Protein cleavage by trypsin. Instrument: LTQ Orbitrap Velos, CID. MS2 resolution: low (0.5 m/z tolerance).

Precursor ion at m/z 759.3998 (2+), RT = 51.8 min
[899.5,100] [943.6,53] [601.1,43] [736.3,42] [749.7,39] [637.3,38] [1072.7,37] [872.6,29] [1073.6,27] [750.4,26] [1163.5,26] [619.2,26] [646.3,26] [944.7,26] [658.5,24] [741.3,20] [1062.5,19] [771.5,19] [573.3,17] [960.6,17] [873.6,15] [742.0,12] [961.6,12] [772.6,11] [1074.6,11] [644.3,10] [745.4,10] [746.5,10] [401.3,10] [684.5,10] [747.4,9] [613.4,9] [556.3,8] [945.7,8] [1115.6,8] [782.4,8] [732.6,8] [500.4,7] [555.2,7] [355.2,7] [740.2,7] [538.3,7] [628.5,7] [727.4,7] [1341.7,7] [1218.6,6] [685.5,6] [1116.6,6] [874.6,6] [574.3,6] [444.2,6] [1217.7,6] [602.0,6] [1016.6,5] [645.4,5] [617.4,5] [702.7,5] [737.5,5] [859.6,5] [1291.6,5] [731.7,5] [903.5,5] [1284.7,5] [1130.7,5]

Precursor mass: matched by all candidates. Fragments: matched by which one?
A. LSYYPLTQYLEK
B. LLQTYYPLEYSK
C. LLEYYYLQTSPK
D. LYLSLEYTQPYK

Option: B; peptide: LLQTYYPLEYSK. Matched b and y ions stand at 2 for A, 11 for B, 4 for C and 1 for D.

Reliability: 0.99
Fragment assignments: b3 at 355.2, y9-H2O++ at 573.3, b5 at 619.2, y10-H2O++ at 637.3, y10++ at 646.3, y6 at 736.3, y6 isotope at 737.5, p-H2O++ at 750.4, b6 at 782.4, y7 at 899.5, y8 at 1062.5, y9 at 1163.5, b10 at 1284.7, y10 at 1291.6